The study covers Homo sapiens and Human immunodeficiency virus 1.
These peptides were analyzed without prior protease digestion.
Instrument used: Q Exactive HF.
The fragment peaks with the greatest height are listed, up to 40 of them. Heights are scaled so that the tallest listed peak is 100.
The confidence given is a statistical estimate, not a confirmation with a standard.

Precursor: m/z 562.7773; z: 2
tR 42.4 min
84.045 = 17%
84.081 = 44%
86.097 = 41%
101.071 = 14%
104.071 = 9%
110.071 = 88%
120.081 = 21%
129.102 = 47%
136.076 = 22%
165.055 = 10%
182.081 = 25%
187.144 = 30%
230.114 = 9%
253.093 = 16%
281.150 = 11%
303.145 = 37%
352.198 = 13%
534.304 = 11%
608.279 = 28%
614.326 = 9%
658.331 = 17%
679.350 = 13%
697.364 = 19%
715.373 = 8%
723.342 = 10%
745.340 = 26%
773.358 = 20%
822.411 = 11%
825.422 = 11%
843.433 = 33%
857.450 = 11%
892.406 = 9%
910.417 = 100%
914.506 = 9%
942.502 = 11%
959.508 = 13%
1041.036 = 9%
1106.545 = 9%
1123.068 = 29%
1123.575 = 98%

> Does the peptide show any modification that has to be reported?
Negative.

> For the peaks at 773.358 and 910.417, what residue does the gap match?
The two peaks differ by 137.059; this matches histidine (H), residue mass 137.059.

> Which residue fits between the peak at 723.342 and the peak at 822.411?
A gap of 99.069 fits valine (V), residue mass 99.068.

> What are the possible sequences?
{"TIHDGAAGVHF": "99%"}

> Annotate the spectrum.
910.417 [y9]; 110.071 [H immonium]; 86.097 [L/I immonium]; 303.145 [y2]; 187.144 [a2]; 120.081 [F immonium]; 773.358 [y8]; 658.331 [y7]; 253.093 [HD internal]; 352.198 [b3]; 822.411 [b9]; 723.342 [b8]; 892.406 [y9-H2O]